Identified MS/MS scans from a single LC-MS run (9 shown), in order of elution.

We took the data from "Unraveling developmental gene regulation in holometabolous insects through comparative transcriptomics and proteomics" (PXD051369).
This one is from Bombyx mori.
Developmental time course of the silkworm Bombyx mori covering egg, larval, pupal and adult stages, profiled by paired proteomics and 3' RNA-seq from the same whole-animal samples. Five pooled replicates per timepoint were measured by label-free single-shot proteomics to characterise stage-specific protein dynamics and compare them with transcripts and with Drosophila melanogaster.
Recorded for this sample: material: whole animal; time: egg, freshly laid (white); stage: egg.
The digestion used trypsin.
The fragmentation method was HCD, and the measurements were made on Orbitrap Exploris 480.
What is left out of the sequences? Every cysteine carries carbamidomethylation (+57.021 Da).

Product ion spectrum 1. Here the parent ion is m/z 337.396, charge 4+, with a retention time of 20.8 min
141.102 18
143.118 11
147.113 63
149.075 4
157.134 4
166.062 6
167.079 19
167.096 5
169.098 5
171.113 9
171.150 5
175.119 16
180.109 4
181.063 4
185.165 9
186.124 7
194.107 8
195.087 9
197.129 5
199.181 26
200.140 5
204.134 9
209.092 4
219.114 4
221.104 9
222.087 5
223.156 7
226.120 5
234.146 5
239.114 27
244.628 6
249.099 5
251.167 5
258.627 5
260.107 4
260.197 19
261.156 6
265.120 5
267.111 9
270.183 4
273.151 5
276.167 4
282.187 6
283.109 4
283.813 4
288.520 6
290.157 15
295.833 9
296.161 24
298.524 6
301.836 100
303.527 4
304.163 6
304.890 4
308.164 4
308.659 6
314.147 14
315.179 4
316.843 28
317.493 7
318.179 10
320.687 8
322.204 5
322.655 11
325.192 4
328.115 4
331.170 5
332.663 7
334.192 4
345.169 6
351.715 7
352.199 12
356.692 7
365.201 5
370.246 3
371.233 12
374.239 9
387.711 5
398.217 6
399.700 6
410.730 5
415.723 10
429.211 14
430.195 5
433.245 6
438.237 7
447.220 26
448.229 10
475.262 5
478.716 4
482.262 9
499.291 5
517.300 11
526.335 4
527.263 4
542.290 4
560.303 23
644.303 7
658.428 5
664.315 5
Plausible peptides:
  MQMYEHEHNK 90%
Matched peaks: 147.113 is y1; 332.663 is y5++; 261.156 is y2; 398.217 is y3; 265.120 is y6+++; 664.315 is y5; 260.107 is b2; 478.716 is y7++; 527.263 is y4

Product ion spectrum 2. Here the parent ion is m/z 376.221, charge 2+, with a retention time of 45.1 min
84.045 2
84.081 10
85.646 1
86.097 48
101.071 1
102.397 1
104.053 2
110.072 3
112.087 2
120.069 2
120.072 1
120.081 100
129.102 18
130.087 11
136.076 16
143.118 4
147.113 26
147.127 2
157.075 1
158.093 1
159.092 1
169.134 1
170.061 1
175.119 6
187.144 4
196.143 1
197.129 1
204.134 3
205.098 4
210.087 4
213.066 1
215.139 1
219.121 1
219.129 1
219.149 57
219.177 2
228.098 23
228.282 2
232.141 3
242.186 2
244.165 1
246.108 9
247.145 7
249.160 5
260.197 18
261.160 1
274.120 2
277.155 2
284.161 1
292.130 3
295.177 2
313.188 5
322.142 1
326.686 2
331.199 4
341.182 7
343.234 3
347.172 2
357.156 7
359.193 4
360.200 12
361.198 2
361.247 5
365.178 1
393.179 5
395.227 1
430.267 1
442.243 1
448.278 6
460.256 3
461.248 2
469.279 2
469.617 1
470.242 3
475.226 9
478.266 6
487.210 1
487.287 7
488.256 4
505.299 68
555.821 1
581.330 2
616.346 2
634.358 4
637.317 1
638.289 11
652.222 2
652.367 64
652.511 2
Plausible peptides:
  VFGSTIK 99%
Matched peaks: 120.081 is F immonium; 505.299 is y5; 652.367 is y6; 219.149 is a2; 86.097 is L/I immonium; 147.113 is y1; 228.098 is int. GST-H2O; 260.197 is y2; 129.102 is y1-H2O; 130.087 is y1-NH3; 84.081 is K-NH3 immonium; 246.108 is int. GST; 487.287 is y5-H2O; 247.145 is b2; 448.278 is y4; 361.247 is y3; 393.179 is int. FGST; 634.358 is y6-H2O; 205.098 is int. FG; 187.144 is int. TI-CO; 359.193 is int. GSTI; 292.130 is int. FGS; 343.234 is y3-H2O; 242.186 is y2-H2O; 274.120 is int. FGS-H2O; 326.686 is y6++; 215.139 is int. TI; 430.267 is y4-H2O; 197.129 is int. TI-H2O

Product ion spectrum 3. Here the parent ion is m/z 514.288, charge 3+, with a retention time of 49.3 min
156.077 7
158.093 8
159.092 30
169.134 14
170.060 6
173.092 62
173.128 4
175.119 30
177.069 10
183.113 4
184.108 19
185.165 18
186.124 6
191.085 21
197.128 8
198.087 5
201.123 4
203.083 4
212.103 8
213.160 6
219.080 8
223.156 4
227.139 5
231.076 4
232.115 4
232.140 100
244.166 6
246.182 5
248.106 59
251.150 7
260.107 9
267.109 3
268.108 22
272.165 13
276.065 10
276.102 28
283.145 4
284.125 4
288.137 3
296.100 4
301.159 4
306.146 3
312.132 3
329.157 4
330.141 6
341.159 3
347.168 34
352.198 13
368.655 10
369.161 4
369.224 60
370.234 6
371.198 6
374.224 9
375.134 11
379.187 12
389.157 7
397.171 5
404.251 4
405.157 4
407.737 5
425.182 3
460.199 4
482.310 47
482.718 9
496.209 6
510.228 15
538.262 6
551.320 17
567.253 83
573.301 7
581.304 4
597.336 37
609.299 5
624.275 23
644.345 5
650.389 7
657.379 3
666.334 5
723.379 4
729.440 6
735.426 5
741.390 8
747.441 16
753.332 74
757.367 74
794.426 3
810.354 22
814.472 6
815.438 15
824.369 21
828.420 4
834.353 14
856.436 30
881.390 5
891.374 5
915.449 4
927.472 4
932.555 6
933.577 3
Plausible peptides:
  AGTEHLGKPVFGTVK 90%
Matched peaks: 551.320 is y5; 747.441 is y7; 374.224 is y7++; 212.103 is b3-H2O; 650.389 is y6; 932.555 is y9; 609.299 is b6; 246.182 is y2; 404.251 is y4; 581.304 is a6
Probably mixed in: TAVCDIPPR (2+, m/z 514.76): 173.092 is b2; 175.119 is y1; 369.224 is y3; 482.310 is y4; 597.336 is y5; 757.367 is y6; 856.436 is y7; 927.472 is y8

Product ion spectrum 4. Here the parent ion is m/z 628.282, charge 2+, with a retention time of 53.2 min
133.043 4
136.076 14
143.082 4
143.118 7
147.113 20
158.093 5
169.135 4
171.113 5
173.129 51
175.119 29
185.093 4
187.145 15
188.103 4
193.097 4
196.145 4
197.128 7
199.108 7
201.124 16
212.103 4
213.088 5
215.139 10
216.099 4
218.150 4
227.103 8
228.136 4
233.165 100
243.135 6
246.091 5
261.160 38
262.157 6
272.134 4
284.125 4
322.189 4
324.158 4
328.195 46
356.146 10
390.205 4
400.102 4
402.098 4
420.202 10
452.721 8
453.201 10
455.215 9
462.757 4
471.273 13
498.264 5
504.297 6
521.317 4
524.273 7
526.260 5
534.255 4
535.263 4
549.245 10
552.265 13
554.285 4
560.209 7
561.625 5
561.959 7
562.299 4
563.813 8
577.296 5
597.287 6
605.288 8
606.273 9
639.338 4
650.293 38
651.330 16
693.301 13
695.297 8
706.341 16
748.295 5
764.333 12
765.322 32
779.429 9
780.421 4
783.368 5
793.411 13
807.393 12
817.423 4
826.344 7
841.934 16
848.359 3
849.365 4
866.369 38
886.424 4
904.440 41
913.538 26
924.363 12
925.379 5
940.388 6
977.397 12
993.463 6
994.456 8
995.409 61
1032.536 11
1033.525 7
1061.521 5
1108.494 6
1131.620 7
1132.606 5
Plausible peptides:
  LFACASGENMR 99%
Matched peaks: 233.165 is a2; 995.409 is y9; 650.293 is b6; 261.160 is b2; 175.119 is y1; 693.301 is y6; 764.333 is y7; 924.363 is y8; 977.397 is y9-H2O; 420.202 is y3; 549.245 is y4; 606.273 is y5; 158.093 is y1-NH3; 133.043 is C(cam) immonium; 216.099 is int. ASG

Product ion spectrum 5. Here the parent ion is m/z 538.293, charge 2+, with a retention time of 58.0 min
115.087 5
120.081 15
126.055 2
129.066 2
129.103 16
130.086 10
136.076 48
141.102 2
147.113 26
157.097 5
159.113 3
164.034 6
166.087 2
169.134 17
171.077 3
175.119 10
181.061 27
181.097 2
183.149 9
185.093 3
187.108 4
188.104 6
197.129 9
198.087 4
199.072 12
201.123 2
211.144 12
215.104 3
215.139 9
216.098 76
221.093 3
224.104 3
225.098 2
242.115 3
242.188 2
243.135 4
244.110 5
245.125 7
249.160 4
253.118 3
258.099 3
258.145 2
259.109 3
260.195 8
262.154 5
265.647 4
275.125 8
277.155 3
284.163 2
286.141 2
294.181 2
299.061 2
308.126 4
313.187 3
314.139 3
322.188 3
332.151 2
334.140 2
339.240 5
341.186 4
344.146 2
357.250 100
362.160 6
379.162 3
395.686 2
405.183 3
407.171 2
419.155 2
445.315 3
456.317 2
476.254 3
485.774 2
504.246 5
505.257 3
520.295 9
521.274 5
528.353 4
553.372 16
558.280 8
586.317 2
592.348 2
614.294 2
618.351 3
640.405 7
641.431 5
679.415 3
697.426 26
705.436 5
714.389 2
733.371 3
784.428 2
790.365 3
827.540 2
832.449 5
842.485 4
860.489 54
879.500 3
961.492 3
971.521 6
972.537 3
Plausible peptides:
  SQYGSPVPLK 99%
Matched peaks: 357.250 is y3; 216.098 is b2; 860.489 is y8; 136.076 is Y immonium; 147.113 is y1; 697.426 is y7; 169.134 is int. PV-CO; 553.372 is y5; 129.103 is y1-H2O; 199.072 is b2-NH3; 211.144 is int. PL; 130.086 is y1-NH3; 197.129 is int. PV; 183.149 is int. PL-CO; 260.195 is y2; 640.405 is y6; 188.104 is a2; 971.521 is y9-NH3; 339.240 is y3-H2O; 157.097 is int. SP-CO; 198.087 is b2-H2O; 308.126 is int. YGS; 842.485 is y8-H2O; 379.162 is b3; 224.104 is int. GSP-H2O; 221.093 is int. YG; 185.093 is int. SP; 679.415 is y7-H2O; 242.115 is int. GSP; 456.317 is y4; 242.188 is y2-H2O; 284.163 is int. SPV; 294.181 is int. PVP; 485.774 is y9-H2O++; 419.155 is b4-NH3

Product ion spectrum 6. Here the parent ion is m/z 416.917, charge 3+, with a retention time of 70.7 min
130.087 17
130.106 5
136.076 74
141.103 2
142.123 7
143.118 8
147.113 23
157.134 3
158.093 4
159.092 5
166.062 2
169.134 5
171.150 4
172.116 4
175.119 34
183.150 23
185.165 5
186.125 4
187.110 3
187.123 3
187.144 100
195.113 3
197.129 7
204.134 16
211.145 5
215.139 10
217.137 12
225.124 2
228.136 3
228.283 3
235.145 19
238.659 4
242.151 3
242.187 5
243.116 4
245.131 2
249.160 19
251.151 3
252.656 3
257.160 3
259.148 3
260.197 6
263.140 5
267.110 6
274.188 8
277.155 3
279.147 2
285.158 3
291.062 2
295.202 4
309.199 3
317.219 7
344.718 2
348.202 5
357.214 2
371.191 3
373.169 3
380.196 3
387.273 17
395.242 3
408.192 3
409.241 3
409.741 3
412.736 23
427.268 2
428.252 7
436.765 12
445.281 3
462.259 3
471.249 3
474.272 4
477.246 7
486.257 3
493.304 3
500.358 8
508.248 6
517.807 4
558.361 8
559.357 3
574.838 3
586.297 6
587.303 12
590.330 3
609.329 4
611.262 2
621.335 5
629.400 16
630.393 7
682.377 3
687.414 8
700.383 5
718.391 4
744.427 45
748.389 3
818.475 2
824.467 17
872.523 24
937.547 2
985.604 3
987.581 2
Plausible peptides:
  TIPIHEIQLGK 99%
Matched peaks: 187.144 is a2; 412.736 is y7++; 147.113 is y1; 130.087 is y1-NH3; 824.467 is y7; 204.134 is y2; 215.139 is b2; 558.361 is y5; 687.414 is y6; 317.219 is y3; 428.252 is y4-NH3; 197.129 is b2-H2O; 477.246 is int. PIHE; 348.202 is int. PIH; 186.125 is y2-H2O; 718.391 is int. PIHEIQ; 517.807 is y9++; 590.330 is int. PIHEI; 371.191 is int. EIQ; 445.281 is y4; 187.110 is y2-NH3; 380.196 is int. IHE; 427.268 is y4-H2O; 937.547 is y8

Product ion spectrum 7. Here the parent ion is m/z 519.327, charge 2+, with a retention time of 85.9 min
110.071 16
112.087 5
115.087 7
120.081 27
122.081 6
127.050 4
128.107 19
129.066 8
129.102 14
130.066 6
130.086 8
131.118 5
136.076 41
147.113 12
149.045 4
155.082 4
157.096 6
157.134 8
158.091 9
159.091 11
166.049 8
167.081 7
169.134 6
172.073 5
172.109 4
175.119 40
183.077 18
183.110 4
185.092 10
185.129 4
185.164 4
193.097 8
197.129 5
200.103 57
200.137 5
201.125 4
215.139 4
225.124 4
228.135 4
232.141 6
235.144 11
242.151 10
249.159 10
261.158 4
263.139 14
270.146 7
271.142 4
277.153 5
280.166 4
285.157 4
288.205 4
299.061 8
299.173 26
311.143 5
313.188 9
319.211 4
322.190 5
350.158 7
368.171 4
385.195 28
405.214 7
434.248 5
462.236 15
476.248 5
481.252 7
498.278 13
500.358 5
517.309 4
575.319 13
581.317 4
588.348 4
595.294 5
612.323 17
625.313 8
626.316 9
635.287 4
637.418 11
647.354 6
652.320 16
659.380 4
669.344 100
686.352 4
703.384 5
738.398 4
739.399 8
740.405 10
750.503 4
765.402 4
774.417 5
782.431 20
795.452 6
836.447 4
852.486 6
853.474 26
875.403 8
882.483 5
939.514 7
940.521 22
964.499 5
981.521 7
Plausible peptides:
  SSLLHVLLR 90%
Matched peaks: 175.119 is y1; 110.071 is H immonium; 637.418 is y5; 158.091 is y1-NH3; 270.146 is b3-H2O; 500.358 is y4; 112.087 is R-NH3 immonium; 750.503 is y6; 319.211 is y5++; 288.205 is y2

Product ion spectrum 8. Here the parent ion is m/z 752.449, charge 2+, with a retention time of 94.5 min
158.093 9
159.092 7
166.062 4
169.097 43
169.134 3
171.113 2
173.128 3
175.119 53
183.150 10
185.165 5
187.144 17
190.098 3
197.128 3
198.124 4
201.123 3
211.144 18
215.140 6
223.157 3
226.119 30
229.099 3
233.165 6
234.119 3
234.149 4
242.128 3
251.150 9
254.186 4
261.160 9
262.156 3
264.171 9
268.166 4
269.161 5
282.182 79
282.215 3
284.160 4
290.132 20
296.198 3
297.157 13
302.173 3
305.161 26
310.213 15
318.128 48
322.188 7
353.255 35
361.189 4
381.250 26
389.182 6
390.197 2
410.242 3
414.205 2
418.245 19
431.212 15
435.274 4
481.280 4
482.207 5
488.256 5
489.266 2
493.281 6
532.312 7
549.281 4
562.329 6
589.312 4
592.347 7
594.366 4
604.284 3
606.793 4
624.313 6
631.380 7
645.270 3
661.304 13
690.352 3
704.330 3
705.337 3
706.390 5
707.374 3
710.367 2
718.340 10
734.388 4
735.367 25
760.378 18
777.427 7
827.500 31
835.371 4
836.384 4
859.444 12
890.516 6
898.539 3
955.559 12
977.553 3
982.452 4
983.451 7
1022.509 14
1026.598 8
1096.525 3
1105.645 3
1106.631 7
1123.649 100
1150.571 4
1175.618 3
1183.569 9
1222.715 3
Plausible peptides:
  APLVPAGAPVVNALSK 99%
Matched peaks: 1123.649 is y12; 282.182 is b3; 169.097 is b2; 353.255 is a4; 827.500 is y8; 226.119 is int. PAG; 381.250 is b4; 310.213 is int. PLV; 297.157 is int. PAGA; 955.559 is y10; 264.171 is b3-H2O; 1026.598 is y11; 1106.631 is y12-NH3; 532.312 is y5; 631.380 is y6; 562.329 is y12++; 493.281 is int. PAGAPV; 254.186 is a3; 481.280 is int. PVVNA; 594.366 is int. PVVNAL; 268.166 is int. VPA; 1105.645 is y12-H2O; 1222.715 is y13; 898.539 is y9; 296.198 is int. PVV; 410.242 is int. PVVN

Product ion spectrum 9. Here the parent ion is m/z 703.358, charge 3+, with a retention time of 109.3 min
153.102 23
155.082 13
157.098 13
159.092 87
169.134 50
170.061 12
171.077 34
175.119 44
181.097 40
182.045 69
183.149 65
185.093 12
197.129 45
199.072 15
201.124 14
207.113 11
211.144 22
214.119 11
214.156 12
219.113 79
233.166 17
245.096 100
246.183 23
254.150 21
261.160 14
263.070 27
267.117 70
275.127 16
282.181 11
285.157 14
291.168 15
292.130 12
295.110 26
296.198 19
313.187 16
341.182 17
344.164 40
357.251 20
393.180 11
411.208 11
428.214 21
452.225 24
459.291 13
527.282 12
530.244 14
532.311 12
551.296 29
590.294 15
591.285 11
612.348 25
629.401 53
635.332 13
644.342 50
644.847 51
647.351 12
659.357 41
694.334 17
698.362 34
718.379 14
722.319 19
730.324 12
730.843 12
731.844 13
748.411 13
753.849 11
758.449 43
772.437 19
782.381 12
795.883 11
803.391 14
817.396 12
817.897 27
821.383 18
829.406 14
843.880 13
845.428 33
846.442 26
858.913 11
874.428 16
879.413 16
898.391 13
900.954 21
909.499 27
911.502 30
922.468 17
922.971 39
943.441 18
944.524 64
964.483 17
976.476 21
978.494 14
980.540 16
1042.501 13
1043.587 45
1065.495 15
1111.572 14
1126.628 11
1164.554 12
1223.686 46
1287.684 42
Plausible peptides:
  YMSSGPVVPM[+15.9949]VWEGLNVVK 99%
Matched peaks: 159.092 is W immonium; 267.117 is a2; 944.524 is y8; 629.401 is y6; 644.847 is y11++ 13C; 644.342 is y11++; 1223.686 is y11-CH4SO; 1043.587 is y9; 758.449 is y7; 1287.684 is y11; 344.164 is int. VPM[+15.9949]; 295.110 is b2; 612.348 is y11-CH4SO++; 246.183 is y2; 254.150 is int. GPV; 722.319 is b7; 296.198 is int. PVV; 821.383 is b8; 341.182 is int. SGPV; 964.483 is y18-NH3++; 313.187 is int. NVV; 1065.495 is b10; 530.244 is int. PM[+15.9949]VW; 803.391 is b8-H2O; 285.157 is int. GLN; 635.332 is y11-H2O++; 459.291 is y4; 1164.554 is b11; 1126.628 is y10-CH4SO